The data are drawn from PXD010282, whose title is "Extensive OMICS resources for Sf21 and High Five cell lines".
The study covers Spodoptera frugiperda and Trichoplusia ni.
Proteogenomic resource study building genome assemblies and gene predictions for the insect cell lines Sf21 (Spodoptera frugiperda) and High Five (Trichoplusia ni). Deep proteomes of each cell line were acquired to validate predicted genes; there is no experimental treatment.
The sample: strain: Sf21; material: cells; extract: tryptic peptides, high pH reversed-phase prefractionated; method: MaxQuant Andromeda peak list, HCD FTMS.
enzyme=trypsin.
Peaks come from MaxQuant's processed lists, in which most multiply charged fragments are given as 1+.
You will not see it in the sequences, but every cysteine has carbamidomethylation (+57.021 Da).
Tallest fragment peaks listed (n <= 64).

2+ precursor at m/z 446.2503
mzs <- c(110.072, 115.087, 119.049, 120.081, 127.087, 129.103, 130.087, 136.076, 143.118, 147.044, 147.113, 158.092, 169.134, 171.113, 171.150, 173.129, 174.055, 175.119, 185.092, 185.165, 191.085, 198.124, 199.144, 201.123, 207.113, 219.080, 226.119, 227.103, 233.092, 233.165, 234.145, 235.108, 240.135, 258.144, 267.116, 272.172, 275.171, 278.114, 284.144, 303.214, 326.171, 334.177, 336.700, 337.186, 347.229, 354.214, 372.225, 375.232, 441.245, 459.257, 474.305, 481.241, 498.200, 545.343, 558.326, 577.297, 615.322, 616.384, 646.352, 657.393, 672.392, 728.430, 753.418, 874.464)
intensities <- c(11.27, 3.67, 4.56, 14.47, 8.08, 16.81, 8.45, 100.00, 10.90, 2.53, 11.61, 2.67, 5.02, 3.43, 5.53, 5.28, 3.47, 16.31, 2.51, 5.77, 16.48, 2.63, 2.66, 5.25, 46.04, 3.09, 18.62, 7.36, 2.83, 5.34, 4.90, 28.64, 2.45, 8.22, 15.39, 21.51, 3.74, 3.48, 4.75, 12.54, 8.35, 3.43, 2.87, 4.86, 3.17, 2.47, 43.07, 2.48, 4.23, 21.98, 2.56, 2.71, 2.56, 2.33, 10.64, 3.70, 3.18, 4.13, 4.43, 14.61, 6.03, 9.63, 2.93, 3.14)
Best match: YAVVSPQK
Est. probability: 99%
Modified residues: none
Chemical formula: C41H66N10O12
Monoisotopic mass: 890.4862 Da
Precursor mass error: -0.1 ppm
Cleavages seen: 7 of 7
Measured neutral mass: 890.486 Da
Order not shown by the fragments: none
Ion assignments:
m/z 129.103: y_1-H2O
m/z 130.087: y_1-NH3
m/z 136.076: imm Y
m/z 143.118: int AV-CO
m/z 147.113: y_1
m/z 171.113: int AV
m/z 171.150: int VV-CO
m/z 185.092: int SP
m/z 198.124: int PQ-CO
m/z 199.144: int VV
m/z 207.113: a_2
m/z 226.119: int PQ
m/z 235.108: b_2
m/z 258.144: y_2-NH3
m/z 275.171: y_2
m/z 334.177: b_3
m/z 354.214: y_3-H2O
m/z 372.225: y_3
m/z 441.245: y_4-H2O
m/z 459.257: y_4
m/z 558.326: y_5
m/z 657.393: y_6
m/z 728.430: y_7